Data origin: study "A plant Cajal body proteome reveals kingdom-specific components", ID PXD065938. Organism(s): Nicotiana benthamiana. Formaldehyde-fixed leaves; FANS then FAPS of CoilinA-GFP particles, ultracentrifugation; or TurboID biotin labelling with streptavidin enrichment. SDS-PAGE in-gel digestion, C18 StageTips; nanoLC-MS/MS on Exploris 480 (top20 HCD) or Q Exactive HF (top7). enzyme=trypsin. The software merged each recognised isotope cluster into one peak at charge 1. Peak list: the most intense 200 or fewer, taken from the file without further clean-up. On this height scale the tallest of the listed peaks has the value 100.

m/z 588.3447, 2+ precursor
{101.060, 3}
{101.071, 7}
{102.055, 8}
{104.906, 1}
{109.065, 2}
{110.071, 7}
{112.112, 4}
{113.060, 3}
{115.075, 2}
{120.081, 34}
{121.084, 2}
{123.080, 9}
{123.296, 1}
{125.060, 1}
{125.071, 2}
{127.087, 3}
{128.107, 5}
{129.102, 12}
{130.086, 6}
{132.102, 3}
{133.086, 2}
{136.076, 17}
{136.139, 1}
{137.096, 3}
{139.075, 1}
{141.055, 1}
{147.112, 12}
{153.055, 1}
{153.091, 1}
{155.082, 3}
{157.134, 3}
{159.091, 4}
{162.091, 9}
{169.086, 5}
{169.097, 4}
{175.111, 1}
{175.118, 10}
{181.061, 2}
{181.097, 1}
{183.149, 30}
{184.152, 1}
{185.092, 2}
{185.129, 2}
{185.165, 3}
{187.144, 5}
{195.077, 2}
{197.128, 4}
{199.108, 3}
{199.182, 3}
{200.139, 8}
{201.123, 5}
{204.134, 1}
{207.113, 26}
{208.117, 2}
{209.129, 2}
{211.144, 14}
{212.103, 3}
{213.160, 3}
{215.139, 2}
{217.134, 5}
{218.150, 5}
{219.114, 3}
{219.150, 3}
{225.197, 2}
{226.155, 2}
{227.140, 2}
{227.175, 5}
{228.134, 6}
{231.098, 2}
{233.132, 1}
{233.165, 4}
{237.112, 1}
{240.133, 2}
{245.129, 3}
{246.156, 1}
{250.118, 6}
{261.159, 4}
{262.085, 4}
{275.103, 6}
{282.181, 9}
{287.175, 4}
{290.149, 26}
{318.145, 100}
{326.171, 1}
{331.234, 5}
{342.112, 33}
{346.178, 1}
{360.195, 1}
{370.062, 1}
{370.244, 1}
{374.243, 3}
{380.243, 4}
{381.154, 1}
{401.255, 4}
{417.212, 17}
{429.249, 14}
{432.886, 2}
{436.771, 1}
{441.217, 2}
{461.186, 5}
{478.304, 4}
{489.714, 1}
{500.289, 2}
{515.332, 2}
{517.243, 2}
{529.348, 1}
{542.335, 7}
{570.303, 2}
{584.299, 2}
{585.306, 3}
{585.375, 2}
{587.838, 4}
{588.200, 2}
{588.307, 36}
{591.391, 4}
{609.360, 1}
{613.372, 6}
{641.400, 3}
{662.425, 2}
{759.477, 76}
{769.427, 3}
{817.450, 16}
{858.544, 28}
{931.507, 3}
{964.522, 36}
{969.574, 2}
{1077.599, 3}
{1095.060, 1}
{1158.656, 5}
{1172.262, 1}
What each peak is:
101.071,imm(Q)
120.081,imm(F)
121.084,imm(F) iso1
129.102,y1-H2O
130.086,y1-NH3
136.076,imm(Y)
147.112,y1
157.134,internal AL-CO
162.091,a1
169.097,internal PA
185.129,internal AL
197.128,internal VP
200.139,y2-H2O
201.123,y2-NH3
218.150,y2
228.134,internal QV
233.165,internal LF-CO
261.159,internal LF
282.181,internal PAL
290.149,a2
318.145,b2
331.234,y3
374.243,internal LFL
380.243,y7²⁺
417.212,b3
429.249,internal PALF
478.304,y4
542.335,internal PALFL
585.306,b5
591.391,y5
613.372,internal PALFLA
662.425,y6
759.477,y7
858.544,y8
969.574,y9-NH3
Top candidate: [+26.0157]-YQVPALFLAK (confidence 90%)
Mass error: -0.2 ppm
Matched intensity: 51%
Bond coverage: 8 of 9